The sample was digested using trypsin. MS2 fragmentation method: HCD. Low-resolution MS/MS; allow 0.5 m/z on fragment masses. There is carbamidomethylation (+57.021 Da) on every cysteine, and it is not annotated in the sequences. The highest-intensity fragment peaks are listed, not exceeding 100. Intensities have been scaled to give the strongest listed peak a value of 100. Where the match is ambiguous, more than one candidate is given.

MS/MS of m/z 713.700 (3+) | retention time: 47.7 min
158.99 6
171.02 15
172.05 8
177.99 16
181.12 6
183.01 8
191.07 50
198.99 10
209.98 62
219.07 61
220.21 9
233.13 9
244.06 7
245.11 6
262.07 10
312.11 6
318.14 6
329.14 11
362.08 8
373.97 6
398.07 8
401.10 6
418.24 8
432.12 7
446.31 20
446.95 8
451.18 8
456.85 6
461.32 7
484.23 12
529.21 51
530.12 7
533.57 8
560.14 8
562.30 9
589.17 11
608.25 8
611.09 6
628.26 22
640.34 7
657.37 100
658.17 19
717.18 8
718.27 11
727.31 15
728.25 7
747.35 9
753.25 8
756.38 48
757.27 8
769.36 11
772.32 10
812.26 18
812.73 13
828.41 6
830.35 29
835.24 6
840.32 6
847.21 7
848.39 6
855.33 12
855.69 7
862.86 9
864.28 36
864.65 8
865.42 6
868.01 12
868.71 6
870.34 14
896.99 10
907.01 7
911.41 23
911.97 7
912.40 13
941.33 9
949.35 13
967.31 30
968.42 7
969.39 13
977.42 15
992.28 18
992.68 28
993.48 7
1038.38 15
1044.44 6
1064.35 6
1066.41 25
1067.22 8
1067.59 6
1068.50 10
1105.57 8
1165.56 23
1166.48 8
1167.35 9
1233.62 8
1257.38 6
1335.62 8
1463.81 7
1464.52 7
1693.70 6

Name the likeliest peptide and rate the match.
1) AFVPTCTEQIHVVPPCRK (confidence 0.99)

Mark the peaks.
mz,ion
657.37,y5
219.07,b2
191.07,a2
756.38,y6
830.35,b15-NH3++ or b15-H2O++
911.41,y15++
812.26,y13++
855.33,y7
329.14,y5++
862.86,y14++
560.14,y4
757.27,y6 isotope
1105.57,y9
1233.62,y10
640.34,y5-NH3
1463.81,y12
318.14,b3

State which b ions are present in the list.
b2 and b3.

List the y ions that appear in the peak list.
y4, y5, y6, y7, y9, y10, y12, y13, y14 and y15.

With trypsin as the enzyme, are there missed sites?
It contains 1, located after R17.

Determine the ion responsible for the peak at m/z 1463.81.
m/z 1463.81 is due to y12, that is, the last 12 residues (TEQIHVVPPCRK), charge 1+.